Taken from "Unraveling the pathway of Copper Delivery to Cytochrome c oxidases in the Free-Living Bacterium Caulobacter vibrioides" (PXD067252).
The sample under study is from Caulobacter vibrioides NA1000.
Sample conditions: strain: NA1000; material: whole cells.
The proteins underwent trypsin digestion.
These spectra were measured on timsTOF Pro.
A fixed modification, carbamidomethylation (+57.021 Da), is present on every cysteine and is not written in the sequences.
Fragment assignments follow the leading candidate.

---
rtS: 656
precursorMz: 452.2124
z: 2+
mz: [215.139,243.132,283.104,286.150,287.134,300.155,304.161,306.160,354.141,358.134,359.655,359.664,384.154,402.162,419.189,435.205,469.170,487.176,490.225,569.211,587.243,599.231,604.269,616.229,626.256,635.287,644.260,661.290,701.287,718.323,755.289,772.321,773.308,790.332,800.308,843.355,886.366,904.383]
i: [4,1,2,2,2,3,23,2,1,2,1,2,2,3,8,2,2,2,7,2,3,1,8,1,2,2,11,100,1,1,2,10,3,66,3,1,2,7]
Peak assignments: {"a2": 215.139, "b2": 243.132, "y2-H2O": 286.150, "y2-NH3": 287.134, "b3": 300.155, "y2": 304.161, "int GNAD": 358.134, "y3-NH3": 402.162, "y3": 419.189, "y4": 490.225, "y5-NH3": 587.243, "y5": 604.269, "y6-NH3": 644.260, "y6": 661.290, "y7-H2O": 772.321, "y7-NH3": 773.308, "y7": 790.332}
Sequence: IEGNADER (confident)
PTMs: none | Calculated monoisotopic mass: 902.4094 Da | Error: +1.0 ppm | Matched intensity: 86% | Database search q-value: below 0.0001 | Source protein: Peptidoglycan-associated lipoprotein (pal, A0A0H3CC28) | Protein positions: 115-122 | Measured neutral mass: 902.410 Da